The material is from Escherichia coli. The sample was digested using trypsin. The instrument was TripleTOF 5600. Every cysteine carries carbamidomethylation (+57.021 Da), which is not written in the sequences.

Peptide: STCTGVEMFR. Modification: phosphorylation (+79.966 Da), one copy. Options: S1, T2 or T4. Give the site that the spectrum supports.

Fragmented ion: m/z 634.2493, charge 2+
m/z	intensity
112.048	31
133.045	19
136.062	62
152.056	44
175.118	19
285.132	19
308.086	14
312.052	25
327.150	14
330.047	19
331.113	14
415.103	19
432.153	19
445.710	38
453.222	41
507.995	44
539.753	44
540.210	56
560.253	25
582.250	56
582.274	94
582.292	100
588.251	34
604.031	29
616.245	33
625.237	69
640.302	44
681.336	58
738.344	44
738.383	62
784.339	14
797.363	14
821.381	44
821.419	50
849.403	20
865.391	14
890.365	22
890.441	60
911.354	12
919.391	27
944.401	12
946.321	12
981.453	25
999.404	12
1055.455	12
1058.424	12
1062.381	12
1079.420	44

Compatible with y8++ at 540.210, y7+ at 919.391 and y8+ at 1079.420: T4. Not compatible: T2. When tested against y8++ at 540.210, y7+ at 919.391 and y8+ at 1079.420, the placement at T4 holds and the placement at S1 does not. The site is T4, that is, STCT(+79.97)GVEMFR.

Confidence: very strong, 98%
Assigned peaks: immonium C(cam) (133.045), y1+ (175.118), b3-H2O+ (331.113), b4-H3PO4+ (432.153), y3+ (453.222), y8++ (540.210), y4+ (582.274), b6-H3PO4+ (588.251), precursor-H2O++ (625.237), y5+ (681.336), y7-H3PO4+ (821.419), y7+ (919.391), b8+ (946.321), y8-H3PO4+ (981.453), y8-NH3+ (1062.381), y8+ (1079.420)